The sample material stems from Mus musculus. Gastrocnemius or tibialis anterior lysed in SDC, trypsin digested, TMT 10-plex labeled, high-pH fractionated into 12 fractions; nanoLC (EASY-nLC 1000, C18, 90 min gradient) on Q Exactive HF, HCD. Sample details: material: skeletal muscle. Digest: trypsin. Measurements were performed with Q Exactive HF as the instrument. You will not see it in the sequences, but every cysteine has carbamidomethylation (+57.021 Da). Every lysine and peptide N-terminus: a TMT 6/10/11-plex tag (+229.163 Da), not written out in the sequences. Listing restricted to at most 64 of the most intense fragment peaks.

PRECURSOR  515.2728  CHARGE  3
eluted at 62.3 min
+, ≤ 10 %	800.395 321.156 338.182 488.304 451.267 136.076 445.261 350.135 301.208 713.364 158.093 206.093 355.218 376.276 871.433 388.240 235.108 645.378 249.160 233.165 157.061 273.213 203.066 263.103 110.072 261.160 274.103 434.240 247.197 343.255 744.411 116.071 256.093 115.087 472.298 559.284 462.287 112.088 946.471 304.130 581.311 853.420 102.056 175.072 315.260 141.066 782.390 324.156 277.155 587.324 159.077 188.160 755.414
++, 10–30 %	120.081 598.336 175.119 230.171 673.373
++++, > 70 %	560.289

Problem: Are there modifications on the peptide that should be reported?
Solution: No.

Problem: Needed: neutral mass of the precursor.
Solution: It is 1542.797 Da, since (m/z − 1.00728) × 3 gives that value.

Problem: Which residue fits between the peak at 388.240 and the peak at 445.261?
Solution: The gap equals 57.021 and corresponds to glycine (G), which has a residue mass of 57.021.

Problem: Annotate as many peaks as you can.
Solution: 175.119: y1 +R, 338.182: y2 +Y, 451.267: y3 +L, 598.336: y4 +F, 713.364: y5 +D, 800.395: y6 +S, 871.433: y7 +A, 301.208: b1 +A, 388.240: b2 +S, 445.261: b3 +G, 560.289: b4 +D, 673.373: b5 +I, 744.411: b6 +A, 946.471: b8 +SD, 158.093: y1-NH3, 321.156: y2-NH3, 434.240: y3-NH3, 581.311: y4-NH3, 782.390: y6-H2O, 853.420: y7-H2O, 273.213: a1, 645.378: a5, 141.066: AS-H2O internal, 159.077: AS internal, 175.072: SD-CO internal, 203.066: SD internal, 233.165: FL-CO internal, 235.108: DF-CO internal, 249.160: LY-CO internal, 256.093: ASD-H2O internal, 261.160: FL internal, 263.103: DF internal, 274.103: ASD internal, 277.155: LY internal, 350.135: SDF internal, 112.088: R-NH3 immonium, 120.081: F immonium, 136.076: Y immonium, 230.171: whole tag

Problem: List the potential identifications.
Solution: ASGDIASDFLYR
Confidence: confident

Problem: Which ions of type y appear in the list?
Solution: y1, y2, y3, y4, y5, y6 and y7.

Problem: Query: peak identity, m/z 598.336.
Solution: The peak at m/z 598.336 is y4: the last 4 residues (FLYR), charge 1+.

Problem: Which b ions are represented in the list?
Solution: b1, b2, b3, b4, b5, b6 and b8.

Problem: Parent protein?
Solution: Nebulin-related-anchoring protein (Nrap, Q80XB4), residues 1295 to 1306.